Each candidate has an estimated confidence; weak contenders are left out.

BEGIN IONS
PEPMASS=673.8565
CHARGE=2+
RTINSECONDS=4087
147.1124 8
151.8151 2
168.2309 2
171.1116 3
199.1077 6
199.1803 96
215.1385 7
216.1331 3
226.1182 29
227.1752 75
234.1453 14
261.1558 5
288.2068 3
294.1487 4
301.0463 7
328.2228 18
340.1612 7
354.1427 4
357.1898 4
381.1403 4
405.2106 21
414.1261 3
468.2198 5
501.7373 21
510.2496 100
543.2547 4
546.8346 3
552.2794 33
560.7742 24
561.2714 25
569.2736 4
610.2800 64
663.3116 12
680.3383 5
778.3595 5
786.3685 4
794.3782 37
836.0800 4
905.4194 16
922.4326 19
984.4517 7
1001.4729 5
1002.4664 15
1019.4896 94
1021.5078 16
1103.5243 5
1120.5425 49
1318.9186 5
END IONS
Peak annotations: 147.1124 [y1 +K], 234.1453 [y2 +S], 405.2106 [y4 +GN], 552.2794 [y5 +F], 680.3383 [y6 +Q], 794.3782 [y7 +N], 922.4326 [y8 +Q], 1019.4896 [y9 +P], 510.2496 [y9++], 1120.5425 [y10 +T], 560.7742 [y10++], 227.1752 [b2 +LI], 328.2228 [b3 +T], 216.1331 [y2-H2O], 663.3116 [y6-NH3], 905.4194 [y8-NH3], 1001.4729 [y9-H2O], 1002.4664 [y9-NH3], 501.7373 [y9-NH3++], 1103.5243 [y10-NH3], 199.1803 [a2], 171.1116 [int TP-CO], 199.1077 [int TP], 215.1385 [int IT], 226.1182 [int PQ], 340.1612 [int PQN], 468.2198 [int PQNQ], 561.2714 [y10++ M+1]
Putative IDs:
#1 LITPQNQFGNSK, probability 99%
PTMs: none
Molecular formula: C59H95N17O19
Precursor error: -0.4 ppm
Matched intensity: 83%
Source protein: Pseudouridylate synthase (rsuA2, Q6MLP0)
Protein's organism: Bdellovibrio bacteriovorus
Observed mass: 1345.698 Da

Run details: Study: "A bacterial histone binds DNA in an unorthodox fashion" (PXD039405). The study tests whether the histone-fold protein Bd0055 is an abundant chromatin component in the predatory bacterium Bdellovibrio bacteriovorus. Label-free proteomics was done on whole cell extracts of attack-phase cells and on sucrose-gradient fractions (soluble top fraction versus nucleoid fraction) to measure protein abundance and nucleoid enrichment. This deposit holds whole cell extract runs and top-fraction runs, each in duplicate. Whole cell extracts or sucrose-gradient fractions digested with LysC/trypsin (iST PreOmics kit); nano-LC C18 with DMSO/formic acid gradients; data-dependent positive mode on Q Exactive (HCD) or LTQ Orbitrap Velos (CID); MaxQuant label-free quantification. Recorded for this sample: organism: Bdellovibrio bacteriovorus; material: cells; extract: whole cell extract; method: Q Exactive, HCD, 120 min gradient. Digestion of the proteins employed trypsin. Fragmentation was done with HCD.